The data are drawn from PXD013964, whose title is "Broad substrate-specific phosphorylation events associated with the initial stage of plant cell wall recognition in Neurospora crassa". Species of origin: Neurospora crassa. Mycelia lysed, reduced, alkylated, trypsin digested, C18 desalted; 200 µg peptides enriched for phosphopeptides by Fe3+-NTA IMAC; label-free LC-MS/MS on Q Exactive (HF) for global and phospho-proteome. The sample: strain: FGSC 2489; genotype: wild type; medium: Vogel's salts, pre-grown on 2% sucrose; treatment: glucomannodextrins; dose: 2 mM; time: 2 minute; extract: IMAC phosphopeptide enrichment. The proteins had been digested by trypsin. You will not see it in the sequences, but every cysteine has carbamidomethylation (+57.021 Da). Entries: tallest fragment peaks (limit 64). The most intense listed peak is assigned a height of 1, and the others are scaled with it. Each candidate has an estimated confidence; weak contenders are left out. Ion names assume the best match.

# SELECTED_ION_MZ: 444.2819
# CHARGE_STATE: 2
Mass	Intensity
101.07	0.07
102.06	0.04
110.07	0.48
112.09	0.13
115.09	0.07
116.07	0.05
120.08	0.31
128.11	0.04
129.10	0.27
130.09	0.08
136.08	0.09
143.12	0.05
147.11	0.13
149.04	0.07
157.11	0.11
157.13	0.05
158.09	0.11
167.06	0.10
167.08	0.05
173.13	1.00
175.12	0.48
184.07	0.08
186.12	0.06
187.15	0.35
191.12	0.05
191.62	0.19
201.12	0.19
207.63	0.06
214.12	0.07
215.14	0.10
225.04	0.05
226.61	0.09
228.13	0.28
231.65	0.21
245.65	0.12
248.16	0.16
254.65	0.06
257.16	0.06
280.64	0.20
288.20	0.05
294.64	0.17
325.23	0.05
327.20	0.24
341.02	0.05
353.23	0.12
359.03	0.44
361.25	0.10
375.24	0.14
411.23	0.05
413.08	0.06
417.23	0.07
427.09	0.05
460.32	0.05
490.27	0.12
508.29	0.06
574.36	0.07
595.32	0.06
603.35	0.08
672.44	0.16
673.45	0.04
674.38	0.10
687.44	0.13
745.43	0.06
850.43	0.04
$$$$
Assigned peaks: 147.11 [y1 +K], 248.16 [y2 +T], 361.25 [y3 +I], 460.32 [y4 +V], 574.36 [y5 +N], 687.44 [y6 +L], 201.12 [b2 +SL], 129.10 [y1-H2O], 130.09 [y1-NH3], 411.23 [b4-NH3], 173.13 [a2], 327.20 [internal-LNV]
Best candidate: SLLNVITK
Estimated confidence: 99%
Modifications: none
Calculated monoisotopic mass: 886.5488 Da
Matched intensity: 28%
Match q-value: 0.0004
Taxon: Neurospora crassa
Neutral mass: 886.549 Da
Order taken from the database: S1-L2